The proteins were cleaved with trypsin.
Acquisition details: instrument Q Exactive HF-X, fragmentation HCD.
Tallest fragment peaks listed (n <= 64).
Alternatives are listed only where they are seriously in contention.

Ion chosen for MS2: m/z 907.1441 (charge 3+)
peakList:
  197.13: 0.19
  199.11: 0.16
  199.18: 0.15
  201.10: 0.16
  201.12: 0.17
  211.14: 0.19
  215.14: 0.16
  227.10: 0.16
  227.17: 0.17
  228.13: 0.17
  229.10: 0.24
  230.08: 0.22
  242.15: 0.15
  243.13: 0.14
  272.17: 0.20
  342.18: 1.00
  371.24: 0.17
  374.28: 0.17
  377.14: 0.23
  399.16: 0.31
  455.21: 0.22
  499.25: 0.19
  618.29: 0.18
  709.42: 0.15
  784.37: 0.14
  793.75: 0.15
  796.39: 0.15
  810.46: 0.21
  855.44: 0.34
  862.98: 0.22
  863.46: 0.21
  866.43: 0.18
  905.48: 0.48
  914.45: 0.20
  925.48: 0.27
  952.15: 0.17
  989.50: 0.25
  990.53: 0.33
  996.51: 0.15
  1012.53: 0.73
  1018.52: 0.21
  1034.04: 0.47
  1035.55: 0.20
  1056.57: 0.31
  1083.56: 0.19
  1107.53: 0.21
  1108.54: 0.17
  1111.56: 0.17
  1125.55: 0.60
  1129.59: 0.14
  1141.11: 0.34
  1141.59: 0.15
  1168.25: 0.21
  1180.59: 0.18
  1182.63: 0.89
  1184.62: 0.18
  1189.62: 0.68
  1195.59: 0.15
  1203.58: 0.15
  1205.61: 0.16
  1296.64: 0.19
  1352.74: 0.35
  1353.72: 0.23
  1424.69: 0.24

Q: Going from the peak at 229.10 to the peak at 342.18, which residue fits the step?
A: For a gap of 113.08, the match is leucine or isoleucine (L/I), with residue mass 113.08.

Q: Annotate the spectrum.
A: 374.28 -> y3+, 709.42 -> y6+, 1012.53 -> y9+, 1182.63 -> y11+, 1352.74 -> y13+, 1189.62 -> y22++, 863.46 -> y24+++, 229.10 -> b2+, 342.18 -> b3+, 796.39 -> b7+, 996.51 -> b9+, 1125.55 -> b10+, 1424.69 -> b13+, 1107.53 -> b10-H2O+, 201.10 -> a2+, 228.13 -> int. GLG, 455.21 -> int. PELD

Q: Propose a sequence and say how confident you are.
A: MPIPELDLSELEGLGLSDTATYKVK
How sure: very strong, 99%
Other candidates: none